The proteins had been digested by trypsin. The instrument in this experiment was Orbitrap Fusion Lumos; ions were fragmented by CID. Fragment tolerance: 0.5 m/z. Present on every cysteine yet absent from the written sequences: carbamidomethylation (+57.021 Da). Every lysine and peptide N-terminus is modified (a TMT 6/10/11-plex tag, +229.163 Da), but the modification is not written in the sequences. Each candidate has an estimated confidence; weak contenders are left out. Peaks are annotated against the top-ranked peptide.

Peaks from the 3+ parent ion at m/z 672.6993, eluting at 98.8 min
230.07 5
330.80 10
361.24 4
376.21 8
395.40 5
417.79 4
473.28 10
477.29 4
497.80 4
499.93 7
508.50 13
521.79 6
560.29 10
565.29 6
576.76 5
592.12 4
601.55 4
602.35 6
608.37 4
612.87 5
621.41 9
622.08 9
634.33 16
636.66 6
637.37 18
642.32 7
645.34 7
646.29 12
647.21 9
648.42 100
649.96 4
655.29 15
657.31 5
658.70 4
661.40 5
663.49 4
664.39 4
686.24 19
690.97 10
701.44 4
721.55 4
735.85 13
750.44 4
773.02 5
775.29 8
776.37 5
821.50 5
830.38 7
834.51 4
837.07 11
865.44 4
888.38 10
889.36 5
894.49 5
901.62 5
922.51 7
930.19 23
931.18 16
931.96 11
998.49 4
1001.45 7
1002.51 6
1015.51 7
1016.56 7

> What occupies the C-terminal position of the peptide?
Lysine (K).

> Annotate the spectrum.
376.21 y1, 330.80 y3²⁺, 1015.51 y6, 508.50 y6²⁺, 621.41 y8²⁺, 686.24 y9²⁺, 646.29 b3, 775.29 b4, 888.38 b5, 1001.45 b6, 776.37 b4 iso1, 889.36 b5 iso1, 1002.51 b6 iso1

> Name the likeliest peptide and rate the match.
DWDEIIPEEQRK, confident

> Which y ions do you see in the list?
y1, y3, y6, y8 and y9.

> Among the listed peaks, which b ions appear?
b3, b4, b5 and b6.